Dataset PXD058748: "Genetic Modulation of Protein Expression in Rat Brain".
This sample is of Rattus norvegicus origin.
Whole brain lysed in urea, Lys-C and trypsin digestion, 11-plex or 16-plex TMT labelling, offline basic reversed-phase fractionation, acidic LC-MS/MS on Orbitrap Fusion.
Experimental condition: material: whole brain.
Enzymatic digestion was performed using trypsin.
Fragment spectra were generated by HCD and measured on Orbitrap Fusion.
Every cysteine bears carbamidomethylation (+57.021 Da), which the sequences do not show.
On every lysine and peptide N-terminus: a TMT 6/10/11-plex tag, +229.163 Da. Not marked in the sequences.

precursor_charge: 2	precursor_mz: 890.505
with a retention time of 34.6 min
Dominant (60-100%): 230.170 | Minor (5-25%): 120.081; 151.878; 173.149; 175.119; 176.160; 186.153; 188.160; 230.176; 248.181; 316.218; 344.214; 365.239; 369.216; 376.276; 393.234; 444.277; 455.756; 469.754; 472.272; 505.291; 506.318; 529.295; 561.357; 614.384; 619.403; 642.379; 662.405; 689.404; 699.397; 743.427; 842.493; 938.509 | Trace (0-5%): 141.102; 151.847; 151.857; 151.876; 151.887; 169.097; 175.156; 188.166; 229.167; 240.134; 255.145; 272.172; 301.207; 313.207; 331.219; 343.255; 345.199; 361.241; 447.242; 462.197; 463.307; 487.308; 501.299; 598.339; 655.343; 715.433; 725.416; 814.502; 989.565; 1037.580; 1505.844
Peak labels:
376.276	y1
561.357	y3
662.405	y4
938.509	y6
1037.580	y7
344.214	b1
472.272	b2
529.295	b3
642.379	b4
743.427	b5
842.493	b6
989.565	b7
487.308	y2-NH3
725.416	b5-H2O
316.218	a1
444.277	a2
501.299	a3
614.384	a4
715.433	a5
814.502	a6
120.081	F immonium
230.170	cleaved tag
Matches: {"NQGLTVFETGQK": "99%"}
Modifications: only the fixed ones | Formula: C73[13C]8H132N18[15N]2O24 | Monoisotopic mass: 1778.9932 Da | Bonds covered: 10 of 11 | Source protein: Pre-mRNA-processing factor 17 (Cdc40, B2RYC1) | Location: 162-173 | Taxon: Rattus norvegicus